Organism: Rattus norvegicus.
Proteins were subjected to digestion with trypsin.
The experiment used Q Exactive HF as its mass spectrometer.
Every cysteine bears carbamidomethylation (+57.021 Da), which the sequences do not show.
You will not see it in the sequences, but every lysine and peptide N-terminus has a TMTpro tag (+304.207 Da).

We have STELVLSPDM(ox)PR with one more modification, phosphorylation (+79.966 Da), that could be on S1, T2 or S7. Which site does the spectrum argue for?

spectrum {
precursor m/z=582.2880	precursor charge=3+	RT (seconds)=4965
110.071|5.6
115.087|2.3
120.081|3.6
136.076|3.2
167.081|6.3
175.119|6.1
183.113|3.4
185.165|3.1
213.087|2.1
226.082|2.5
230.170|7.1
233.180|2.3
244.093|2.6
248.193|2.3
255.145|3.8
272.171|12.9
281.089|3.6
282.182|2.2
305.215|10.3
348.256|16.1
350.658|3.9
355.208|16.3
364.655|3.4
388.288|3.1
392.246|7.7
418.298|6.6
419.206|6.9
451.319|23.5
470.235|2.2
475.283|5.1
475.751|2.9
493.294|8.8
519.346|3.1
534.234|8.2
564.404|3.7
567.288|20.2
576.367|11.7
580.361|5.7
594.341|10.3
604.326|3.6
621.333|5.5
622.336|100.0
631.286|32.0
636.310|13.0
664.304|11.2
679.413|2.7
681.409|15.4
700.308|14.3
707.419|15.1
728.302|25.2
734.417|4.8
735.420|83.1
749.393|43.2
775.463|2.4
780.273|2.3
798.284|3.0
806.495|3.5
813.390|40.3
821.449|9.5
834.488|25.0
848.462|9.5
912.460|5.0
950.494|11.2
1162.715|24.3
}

With the modification at S7, the peptide reads STELVLS(ph)PDM(ox)PR. The evidence from b3 at 622.336, b4 at 735.420 and b5 at 834.488 fits S7 and not T2. The assignment to S7 agrees with b3 at 622.336, b4 at 735.420 and b5 at 834.488, while the assignment to S1 does not.

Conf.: 99%
Interpreted peaks: 175.12 -> y1 | 213.09 -> internal PD | 255.15 -> y2-NH3 | 272.17 -> y2 | 281.09 -> internal LS(ph) | 305.22 -> whole tag | 350.66 -> y6-H3PO4++ | 355.21 -> y3-CH4SO | 392.25 -> b1 | 419.21 -> y3 | 470.24 -> y4-CH4SO | 475.28 -> b2-H2O | 493.29 -> b2 | 534.23 -> y4 | 567.29 -> y5-CH4SO | 594.34 -> a3 | 604.33 -> b3-H2O | 622.34 -> b3 | 631.29 -> y5 | 700.31 -> y6-H3PO4 | 735.42 -> b4 | 780.27 -> y6-H2O | 798.28 -> y6 | 806.50 -> a5 | 813.39 -> y7-H3PO4 | 834.49 -> b5 | 912.46 -> y8-H3PO4